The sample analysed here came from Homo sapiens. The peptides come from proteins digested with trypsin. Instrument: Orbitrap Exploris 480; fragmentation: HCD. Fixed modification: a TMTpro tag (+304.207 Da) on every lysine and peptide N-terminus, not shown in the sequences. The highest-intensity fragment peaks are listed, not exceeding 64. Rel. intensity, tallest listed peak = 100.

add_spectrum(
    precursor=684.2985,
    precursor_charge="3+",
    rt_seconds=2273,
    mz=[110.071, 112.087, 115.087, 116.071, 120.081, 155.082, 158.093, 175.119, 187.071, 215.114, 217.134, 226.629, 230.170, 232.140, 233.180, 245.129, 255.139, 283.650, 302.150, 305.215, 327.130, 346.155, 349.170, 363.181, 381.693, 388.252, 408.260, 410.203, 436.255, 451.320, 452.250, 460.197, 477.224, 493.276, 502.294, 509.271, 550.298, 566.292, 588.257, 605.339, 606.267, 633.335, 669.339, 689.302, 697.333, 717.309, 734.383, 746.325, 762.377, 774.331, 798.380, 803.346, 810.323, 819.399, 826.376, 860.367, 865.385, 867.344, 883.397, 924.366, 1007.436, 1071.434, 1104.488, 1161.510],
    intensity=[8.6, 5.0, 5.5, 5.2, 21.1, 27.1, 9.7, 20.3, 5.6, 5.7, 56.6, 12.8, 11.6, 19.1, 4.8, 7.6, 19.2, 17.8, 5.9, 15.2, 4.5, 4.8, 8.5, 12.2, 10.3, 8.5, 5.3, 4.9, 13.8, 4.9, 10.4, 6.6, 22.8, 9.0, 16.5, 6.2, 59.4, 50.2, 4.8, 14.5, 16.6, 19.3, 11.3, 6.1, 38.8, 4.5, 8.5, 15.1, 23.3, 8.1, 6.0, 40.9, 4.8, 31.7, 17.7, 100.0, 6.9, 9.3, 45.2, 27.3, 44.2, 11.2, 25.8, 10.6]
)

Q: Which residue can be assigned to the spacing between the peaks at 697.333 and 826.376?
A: Delta = 129.043; match: glutamate (E) (residue mass 129.043).

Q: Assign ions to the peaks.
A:
860.37: y9-CH4SO
566.29: b3
883.40: b6
1007.44: y10-CH4SO
803.35: y8-CH4SO
697.33: b4
819.40: b6-CH4SO
924.37: y9
1104.49: y11-CH4SO
762.38: b5-CH4SO
477.22: y4
120.08: immonium F
175.12: y1
633.34: b4-CH4SO
232.14: y2
826.38: b5
606.27: y5
502.29: b3-CH4SO
305.22: cleaved tag
746.33: y7-CH4SO
363.18: y3
669.34: a4
1071.43: y10
1161.51: y12-CH4SO
452.25: b1
158.09: y1-NH3
867.34: y8
865.39: b6-H2O
460.20: y4-NH3
509.27: b2
689.30: y6-CH4SO
798.38: a5
302.15: internal GPF
215.11: y2-NH3
112.09: immonium R-NH3
810.32: y7
346.16: y3-NH3
588.26: y5-H2O

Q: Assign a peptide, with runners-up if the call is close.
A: M(ox)GGMEGPFGGGM(ox)ENMGR, 85% / MGGM(ox)EGPFGGGM(ox)ENMGR, 10%